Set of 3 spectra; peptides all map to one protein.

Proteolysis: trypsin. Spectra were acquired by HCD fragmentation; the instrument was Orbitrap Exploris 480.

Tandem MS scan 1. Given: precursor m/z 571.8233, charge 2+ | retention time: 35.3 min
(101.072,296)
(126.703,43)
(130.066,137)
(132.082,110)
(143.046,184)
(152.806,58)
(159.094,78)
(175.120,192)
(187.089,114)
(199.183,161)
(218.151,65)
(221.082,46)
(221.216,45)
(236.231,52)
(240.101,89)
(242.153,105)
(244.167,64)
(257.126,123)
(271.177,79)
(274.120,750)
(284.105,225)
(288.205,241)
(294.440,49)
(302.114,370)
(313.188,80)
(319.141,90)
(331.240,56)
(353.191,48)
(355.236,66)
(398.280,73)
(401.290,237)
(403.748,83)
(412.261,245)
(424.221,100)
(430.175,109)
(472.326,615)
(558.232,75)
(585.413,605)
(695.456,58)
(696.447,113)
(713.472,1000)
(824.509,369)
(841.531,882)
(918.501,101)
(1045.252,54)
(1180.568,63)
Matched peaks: 175.120 (y1), 288.205 (y2), 401.290 (y3), 472.326 (y4), 585.413 (y5), 713.472 (y6), 841.531 (y7), 302.114 (b2), 430.175 (b3), 558.232 (b4), 271.177 (y2-NH3), 696.447 (y6-NH3), 824.509 (y7-NH3), 284.105 (b2-H2O), 274.120 (a2), 242.153 (internal-QL), 257.126 (internal-QQ), 313.188 (internal-QLA), 101.072 (immonium Q), 159.094 (immonium W)
Peptide: DWQQLAILR
Est. probability: 0.99

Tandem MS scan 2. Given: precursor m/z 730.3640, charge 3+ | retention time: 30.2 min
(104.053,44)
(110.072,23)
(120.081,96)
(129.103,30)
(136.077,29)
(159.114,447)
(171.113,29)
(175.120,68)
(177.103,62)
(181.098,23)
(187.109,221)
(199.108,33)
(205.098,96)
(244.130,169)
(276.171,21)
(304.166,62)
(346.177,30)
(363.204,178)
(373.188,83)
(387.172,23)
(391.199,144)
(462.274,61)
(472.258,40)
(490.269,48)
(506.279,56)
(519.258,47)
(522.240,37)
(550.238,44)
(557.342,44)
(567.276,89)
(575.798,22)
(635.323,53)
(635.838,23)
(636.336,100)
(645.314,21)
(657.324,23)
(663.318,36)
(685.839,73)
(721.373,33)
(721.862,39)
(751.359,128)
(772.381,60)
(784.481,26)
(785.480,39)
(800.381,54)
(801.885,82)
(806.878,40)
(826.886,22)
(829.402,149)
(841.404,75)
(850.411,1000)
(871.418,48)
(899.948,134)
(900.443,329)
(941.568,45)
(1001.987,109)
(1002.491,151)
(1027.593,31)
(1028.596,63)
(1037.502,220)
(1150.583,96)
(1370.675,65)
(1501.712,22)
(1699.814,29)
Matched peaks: 175.120 (y1), 506.279 (y4), 635.323 (y5), 772.381 (y6), 829.402 (y7), 900.443 (y8), 1037.502 (y9), 519.258 (y9++), 1150.583 (y10), 575.798 (y10++), 657.324 (y11++), 1370.675 (y12), 685.839 (y12++), 1501.712 (y13), 751.359 (y13++), 801.885 (y14++), 1699.814 (y15), 850.411 (y15++), 899.948 (y16++), 1001.987 (y18++), 187.109 (b2), 244.130 (b3), 391.199 (b4), 490.269 (b5), 841.404 (y15-H2O++), 373.188 (b4-H2O), 472.258 (b5-H2O), 159.114 (a2), 363.204 (a4), 462.274 (a5), 171.113 (internal-PT-CO), 177.103 (internal-GF-CO), 181.098 (internal-PT-H2O), 199.108 (internal-PT), 205.098 (internal-GF), 304.166 (internal-VGF), 387.172 (internal-PTMG), 550.238 (internal-PTMGY), 663.318 (internal-PTMGYL), 104.053 (immonium M), 110.072 (immonium H), 120.081 (immonium F), 136.077 (immonium Y), 1002.491 (y18++ isotope)
Peptide: SVGFVPTMGYLHAGHESLMR
Est. probability: 0.99

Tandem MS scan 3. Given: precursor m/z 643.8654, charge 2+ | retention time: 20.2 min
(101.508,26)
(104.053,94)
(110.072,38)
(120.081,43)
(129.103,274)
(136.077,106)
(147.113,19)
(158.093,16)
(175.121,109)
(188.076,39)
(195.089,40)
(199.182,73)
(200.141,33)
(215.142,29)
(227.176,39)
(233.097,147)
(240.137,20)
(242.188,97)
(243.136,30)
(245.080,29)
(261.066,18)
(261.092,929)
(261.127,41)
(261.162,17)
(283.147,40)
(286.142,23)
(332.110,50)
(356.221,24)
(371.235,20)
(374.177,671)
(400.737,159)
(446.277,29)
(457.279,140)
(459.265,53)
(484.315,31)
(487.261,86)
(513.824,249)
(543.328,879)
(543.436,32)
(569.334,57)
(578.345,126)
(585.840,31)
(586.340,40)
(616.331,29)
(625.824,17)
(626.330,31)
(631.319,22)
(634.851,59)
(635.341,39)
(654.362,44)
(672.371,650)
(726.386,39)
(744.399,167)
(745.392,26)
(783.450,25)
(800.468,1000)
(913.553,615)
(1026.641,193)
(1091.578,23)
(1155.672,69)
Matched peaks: 175.121 (y1), 446.277 (y4), 543.328 (y5), 672.371 (y6), 800.468 (y7), 400.737 (y7++), 913.553 (y8), 457.279 (y8++), 1026.641 (y9), 513.824 (y9++), 1155.672 (y10), 578.345 (y10++), 261.092 (b2), 374.177 (b3), 487.261 (b4), 744.399 (b6), 158.093 (y1-NH3), 654.362 (y6-H2O), 569.334 (y10-H2O++), 726.386 (b6-H2O), 233.097 (a2), 459.265 (a4), 199.182 (internal-II-CO), 215.142 (internal-EI-CO), 227.176 (internal-II), 242.188 (internal-IK), 243.136 (internal-EI), 356.221 (internal-EII), 484.315 (internal-EIIK), 104.053 (immonium M)
Peptide: MEIIKEPSALR
Est. probability: 0.99

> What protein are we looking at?
Pantothenate synthetase (panC, A0A4P6HHX6, Solidesulfovibrio carbinolicus).

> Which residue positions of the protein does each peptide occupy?
MEIIKEPSALR (1-11), SVGFVPTMGYLHAGHESLMR (23-42), DWQQLAILR (150-158).

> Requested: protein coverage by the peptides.
14% of the sequence (40 out of 285 residues).